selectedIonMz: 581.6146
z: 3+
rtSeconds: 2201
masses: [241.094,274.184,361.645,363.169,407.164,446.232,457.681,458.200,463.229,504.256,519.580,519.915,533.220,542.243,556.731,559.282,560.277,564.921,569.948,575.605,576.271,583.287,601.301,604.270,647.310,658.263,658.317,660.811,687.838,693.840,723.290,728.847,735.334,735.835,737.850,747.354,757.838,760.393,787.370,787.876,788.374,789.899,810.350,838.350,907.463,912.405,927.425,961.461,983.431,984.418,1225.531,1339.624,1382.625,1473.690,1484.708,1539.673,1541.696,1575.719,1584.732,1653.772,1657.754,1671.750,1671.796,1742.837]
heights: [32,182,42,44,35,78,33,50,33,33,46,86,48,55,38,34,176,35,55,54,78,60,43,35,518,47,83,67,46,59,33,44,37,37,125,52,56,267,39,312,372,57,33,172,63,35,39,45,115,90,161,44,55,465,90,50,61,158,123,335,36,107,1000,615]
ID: APTSADSALFLSNGDVR with a sodium ion in place of a proton (+21.982 Da) (unlocalised) (confidence 0.90)
Protein: TonB-dependent receptor (CCNA_02910, A0A0H3CBS1)
Residues: 273-289
Organism: Caulobacter vibrioides
Annotated peaks: 274.184 [y2], 446.232 [y4], 560.277 [y5], 575.605 [precursor-H2O+++], 647.310 [y6], 658.317 [y12++], 693.840 [y13++], 723.290 [b8], 728.847 [y14-NH3++], 760.393 [y7], 787.876 [y15++], 788.374 [y15++ iso1], 907.463 [y8], 983.431 [b10], 1473.690 [y14], 1653.772 [y16-H2O], 1671.796 [y16], 1742.837 [precursor]

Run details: Sample: Caulobacter vibrioides NA1000. Conditions of this sample: strain: NA1000; medium: PYE. The enzyme used for digestion was trypsin. Measured on timsTOF Pro.